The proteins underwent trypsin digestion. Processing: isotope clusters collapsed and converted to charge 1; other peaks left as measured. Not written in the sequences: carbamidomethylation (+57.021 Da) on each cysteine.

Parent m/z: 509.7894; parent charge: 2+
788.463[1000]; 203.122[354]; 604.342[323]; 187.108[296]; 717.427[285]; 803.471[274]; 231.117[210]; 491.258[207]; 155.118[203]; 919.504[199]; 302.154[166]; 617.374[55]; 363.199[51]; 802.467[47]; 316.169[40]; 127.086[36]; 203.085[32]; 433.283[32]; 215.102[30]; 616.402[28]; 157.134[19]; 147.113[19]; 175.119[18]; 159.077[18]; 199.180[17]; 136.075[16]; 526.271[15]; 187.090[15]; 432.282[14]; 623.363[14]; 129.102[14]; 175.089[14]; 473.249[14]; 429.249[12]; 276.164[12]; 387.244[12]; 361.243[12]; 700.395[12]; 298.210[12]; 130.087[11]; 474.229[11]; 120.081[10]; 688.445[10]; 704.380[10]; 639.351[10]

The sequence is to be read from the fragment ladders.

Precursor: m/z 509.7894; charge: 2+; neutral mass: 1017.564 Da.

y fragments, read from the C-terminus, starting with one water and one proton (19.018):
y1 175.119: +156.101 = R
y2 276.164: +101.045 = T
y3 363.199: +87.035 = S
y4 491.258: +128.059 = Q
y5 604.342: +113.084 = L/I
y6 717.427: +113.085 = L/I
y7 788.463: +71.036 = A
y8 919.504: +131.041 = M
Taking the last y ion from MH+ leaves 99.07 = V

b fragments, read from the N-terminus, starting with one proton (1.007):
b2 231.117: +230.110 = a gap, perhaps E + T, or M + V
b3 302.154: +71.037 = A

Match = VMALLQSTR, mass (calc.) = 1017.564 Da. Note that the steps do not separate L from I.

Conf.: 99%
Annotated peaks:
m/z 175.089: internal MA-CO
m/z 175.119: y1
m/z 203.085: internal MA
m/z 203.122: a2
m/z 231.117: b2
m/z 276.164: y2
m/z 302.154: b3
m/z 316.169: internal MAL
m/z 363.199: y3
m/z 473.249: y4-H2O
m/z 474.229: y4-NH3
m/z 491.258: y4
m/z 604.342: y5
m/z 639.351: b6-NH3
m/z 700.395: y6-NH3
m/z 717.427: y6
m/z 788.463: y7
m/z 919.504: y8